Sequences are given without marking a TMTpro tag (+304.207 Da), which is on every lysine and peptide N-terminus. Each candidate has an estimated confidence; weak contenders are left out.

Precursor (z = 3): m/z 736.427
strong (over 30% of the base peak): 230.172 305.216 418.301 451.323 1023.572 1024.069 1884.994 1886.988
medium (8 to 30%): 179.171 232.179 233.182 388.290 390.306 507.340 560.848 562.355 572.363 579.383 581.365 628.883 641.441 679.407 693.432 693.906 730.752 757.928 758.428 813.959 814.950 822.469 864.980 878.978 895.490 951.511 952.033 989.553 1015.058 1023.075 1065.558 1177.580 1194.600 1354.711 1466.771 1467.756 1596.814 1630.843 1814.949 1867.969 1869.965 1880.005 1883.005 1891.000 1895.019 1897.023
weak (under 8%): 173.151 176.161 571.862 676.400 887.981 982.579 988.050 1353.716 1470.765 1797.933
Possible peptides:
1) LYKENEENQK: high
Matched intensity: 40%; Protein match: E3 ubiquitin-protein ligase RNF34 (Rnf34, Q99KR6); Location: 303-312; Observed mass: 2206.259 Da; Order not shown by the fragments: none
Peak identities: y1 451.323, y2 579.383, y3 693.432, y4 822.469, y5 951.511, y6 1065.558, y7 1194.600, y8^2+ 813.959, y9^2+ 895.490, b1 418.301, b2 581.365, b3^2+ 507.340, b4^2+ 571.862, b5^2+ 628.883, b7^2+ 757.928, b8^2+ 814.950, b9^2+ 878.978, y2-NH3 562.355, y3-NH3 676.400, y7-NH3 1177.580, a1 390.306, p-NH3^3+ 730.752, tag ion 305.216, b4^2+ isotope 572.363, b7^2+ isotope 758.428

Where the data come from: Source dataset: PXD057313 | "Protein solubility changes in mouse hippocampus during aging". Source species: Mus musculus. The sample: run type: fraction series; material: hippocampus; fraction: 6. The protease used was trypsin. Which instrument and fragmentation? Orbitrap Exploris 480 and HCD.